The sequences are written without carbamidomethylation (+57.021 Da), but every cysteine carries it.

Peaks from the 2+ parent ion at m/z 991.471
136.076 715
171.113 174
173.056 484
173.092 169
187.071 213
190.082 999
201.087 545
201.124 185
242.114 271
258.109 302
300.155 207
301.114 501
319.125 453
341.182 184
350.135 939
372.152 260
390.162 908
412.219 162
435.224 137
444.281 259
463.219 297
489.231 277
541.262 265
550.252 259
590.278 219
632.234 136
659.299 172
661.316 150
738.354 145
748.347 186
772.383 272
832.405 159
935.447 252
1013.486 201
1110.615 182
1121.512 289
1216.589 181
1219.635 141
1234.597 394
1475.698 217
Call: GEYLSGSQLDALSATVAEGN - near certain
Modified residues: none; Elemental formula: C83H132N22O34; Calculated mass: 1980.9276 Da; Bonds covered: 13 of 19; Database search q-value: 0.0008; Protein match: C-phycocyanin beta subunit (cpcB, Q54714); Neutral mass: 1980.927 Da; Stretches of unproven order: G1-E2, G6-L9, D10-A11, G19-N20
Labelled peaks: 136.076 imm. Y; 171.113 internal VA; 173.056 y2-NH3; 173.092 internal AT; 187.071 b2; 190.082 y2; 201.087 internal AE; 201.124 internal LS; 258.109 internal AEG; 300.155 internal LDA; 301.114 y3-H2O; 319.125 y3; 350.135 b3; 372.152 y4-H2O; 390.162 y4; 435.224 a4; 463.219 b4; 489.231 y5; 550.252 b5; 590.278 y6; 661.316 y7; 748.347 y8; 935.447 b9; 1121.512 b11; 1216.589 b12-H2O; 1234.597 b12; 1475.698 b15-H2O

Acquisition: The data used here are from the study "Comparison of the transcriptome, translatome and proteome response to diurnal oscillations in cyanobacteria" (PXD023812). Species sampled: Synechocystis sp. PCC 6803 substr. GT-I. Sample conditions: strain: PCC 6803 substrain GT-I; material: cells; medium: BG-11; setting: turbidostat photobioreactor, artificial day-night light regime, 7% CO2. Enzymatic digestion was performed using trypsin. The instrument was Q Exactive HF, and the fragmentation method was HCD.